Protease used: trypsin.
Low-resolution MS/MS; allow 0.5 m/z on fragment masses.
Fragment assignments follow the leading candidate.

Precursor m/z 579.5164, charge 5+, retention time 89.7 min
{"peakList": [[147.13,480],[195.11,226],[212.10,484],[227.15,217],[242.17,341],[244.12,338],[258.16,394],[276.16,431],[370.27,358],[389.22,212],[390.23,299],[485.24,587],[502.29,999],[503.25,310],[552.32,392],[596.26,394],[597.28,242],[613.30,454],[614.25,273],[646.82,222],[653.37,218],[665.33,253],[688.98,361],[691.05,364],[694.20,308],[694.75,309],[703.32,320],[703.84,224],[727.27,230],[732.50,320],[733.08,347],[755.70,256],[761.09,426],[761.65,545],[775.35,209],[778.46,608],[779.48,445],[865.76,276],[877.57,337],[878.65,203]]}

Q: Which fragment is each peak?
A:
ion	m/z
y(1) +K	147.13
y(2) +E	276.16
y(3) +I	389.22
y(3) 2+	195.11
y(4) +Y	552.32
y(5) +I	665.33
y(6) +L	778.46
y(6) 2+	390.23
y(7) +V	877.57
y(17) 3+	691.05
y(19) 3+ +PN	761.09
b(2) +KL	242.17
b(3) +Q	370.27
b(4) +D	485.24
b(5) +Q	613.30
b(5)-NH3	596.26
y(7) isotope	878.65

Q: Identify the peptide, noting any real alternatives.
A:
- KLQDQPNIQRTEVNTNHVLIYIEK, probability 99%